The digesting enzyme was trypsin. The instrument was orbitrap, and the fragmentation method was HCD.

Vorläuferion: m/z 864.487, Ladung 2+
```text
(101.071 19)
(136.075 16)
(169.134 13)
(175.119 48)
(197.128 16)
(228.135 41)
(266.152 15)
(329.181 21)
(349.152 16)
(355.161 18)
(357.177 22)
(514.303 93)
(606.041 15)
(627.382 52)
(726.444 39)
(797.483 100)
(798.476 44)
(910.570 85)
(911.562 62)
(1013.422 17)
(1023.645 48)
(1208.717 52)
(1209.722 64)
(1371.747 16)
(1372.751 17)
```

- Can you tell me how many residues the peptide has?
  It has 16 residues.

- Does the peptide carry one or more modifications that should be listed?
  Yes. To report: deamidation on Q15.

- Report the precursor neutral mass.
  Take the m/z, subtract 1.00728, multiply what remains by 2, and you get 1726.959 Da.

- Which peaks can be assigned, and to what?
  175.119 = y1 +R | 514.303 = y4 +PLQ[+0.9840] | 627.382 = y5 +L | 726.444 = y6 +V | 797.483 = y7 +A | 910.570 = y8 +L | 1023.645 = y9 +L | 1208.717 = y11 +GQ | 228.135 = b3 +AGV | 357.177 = b4 +E | 101.071 = a2 | 329.181 = a4 | 349.152 = int. YGQ | 136.075 = immonium Y | 1209.722 = y11 M+1

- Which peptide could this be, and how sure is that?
  AGVEYGQLLAVLPLQ[+0.9840]R (confidence 95%)

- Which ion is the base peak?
  m/z 797.483 represents y7, namely the last 7 residues (AVLPLQR), charge 1+.

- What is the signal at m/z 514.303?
  What appears at m/z 514.303 is y4, namely the last 4 residues (PLQR), charge 1+.

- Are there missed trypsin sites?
  The peptide contains none.